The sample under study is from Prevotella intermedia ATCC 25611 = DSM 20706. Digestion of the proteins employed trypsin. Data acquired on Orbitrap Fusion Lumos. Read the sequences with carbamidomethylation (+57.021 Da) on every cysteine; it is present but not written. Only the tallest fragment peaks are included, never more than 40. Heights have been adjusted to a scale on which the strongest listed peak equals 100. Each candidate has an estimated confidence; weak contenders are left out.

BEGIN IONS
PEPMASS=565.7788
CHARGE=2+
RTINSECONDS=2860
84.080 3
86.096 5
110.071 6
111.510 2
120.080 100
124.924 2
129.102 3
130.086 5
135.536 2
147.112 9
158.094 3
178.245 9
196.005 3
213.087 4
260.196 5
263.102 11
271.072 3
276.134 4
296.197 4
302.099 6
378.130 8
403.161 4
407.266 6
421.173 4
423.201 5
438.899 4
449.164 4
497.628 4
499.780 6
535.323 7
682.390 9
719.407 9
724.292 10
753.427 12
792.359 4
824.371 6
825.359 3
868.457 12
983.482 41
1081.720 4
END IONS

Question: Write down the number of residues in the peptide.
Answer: Peptide length = 9 residues.

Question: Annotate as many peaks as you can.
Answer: 84.080 = Imm-K-NH3, 86.096 = Imm-L/I, 120.080 = Imm-F, 129.102 = y1-H2O, 130.086 = y1-NH3, 147.112 = y1, 260.196 = y2, 263.102 = b2, 276.134 = internal-FQ, 302.099 = internal-DDA, 378.130 = b3, 407.266 = y3, 421.173 = a4, 423.201 = internal-FQF, 449.164 = b4, 535.323 = y4, 682.390 = y5, 724.292 = b6, 753.427 = y6, 868.457 = y7, 983.482 = y8

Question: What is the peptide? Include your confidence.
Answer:
#1 FDDAFQFIK (prob. 99%)

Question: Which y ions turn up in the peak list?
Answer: y1, y2, y3, y4, y5, y6, y7 and y8.

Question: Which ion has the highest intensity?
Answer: For m/z 120.080, the assignment is Imm-F: the immonium ion of phenylalanine.

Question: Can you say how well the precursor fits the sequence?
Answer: From the calculated m/z, 565.7795, an error of -1.2 ppm follows.

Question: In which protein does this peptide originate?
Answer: Alpha-glucosidase (CTI16_01335, A0AAJ3RIE0), residues 604 to 612.